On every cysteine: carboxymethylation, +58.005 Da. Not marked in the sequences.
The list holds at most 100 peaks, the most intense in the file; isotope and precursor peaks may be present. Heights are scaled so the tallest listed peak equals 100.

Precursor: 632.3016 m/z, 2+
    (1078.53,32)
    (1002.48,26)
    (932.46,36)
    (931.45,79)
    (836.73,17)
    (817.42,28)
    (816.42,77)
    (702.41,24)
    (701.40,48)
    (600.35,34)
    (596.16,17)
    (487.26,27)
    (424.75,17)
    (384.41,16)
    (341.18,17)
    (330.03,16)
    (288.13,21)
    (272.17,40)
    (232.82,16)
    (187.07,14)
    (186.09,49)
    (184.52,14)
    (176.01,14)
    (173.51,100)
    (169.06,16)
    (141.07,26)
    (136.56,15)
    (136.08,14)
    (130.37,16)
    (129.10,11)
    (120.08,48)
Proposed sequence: ANFDDTLNTPR
Match confidence: 99%
Modified residues: none | Molecular formula: C53H82N16O20 | Theoretical neutral mass: 1262.5891 Da | Precursor error: -0.4 ppm | Matched intensity: 56% | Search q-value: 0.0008 | Observed mass: 1262.589 Da | Stretches of unproven order: A1-N2, N8-T9, P10-R11
Assignments: 120.08: imm(F), 169.06: b2-NH3, 186.09: b2, 272.17: y2, 487.26: y4, 600.35: y5, 701.40: y6, 816.42: y7, 817.42: y7 isotope, 931.45: y8, 932.46: y8 isotope, 1078.53: y9

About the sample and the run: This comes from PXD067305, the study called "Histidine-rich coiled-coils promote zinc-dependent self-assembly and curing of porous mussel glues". The sample is from Mytilus edulis. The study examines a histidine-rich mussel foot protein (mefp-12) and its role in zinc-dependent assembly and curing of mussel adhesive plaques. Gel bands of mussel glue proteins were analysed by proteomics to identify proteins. Gel bands reduced with DTT, alkylated with iodoacetic acid, trypsin digested; nano-LC on Acclaim PepMap C18, 3 h 2-35% acetonitrile gradient; Orbitrap Fusion, MS1 120,000 resolution, HCD MS2 at top speed. Peptides were generated by digestion with trypsin. Spectra from Orbitrap Fusion.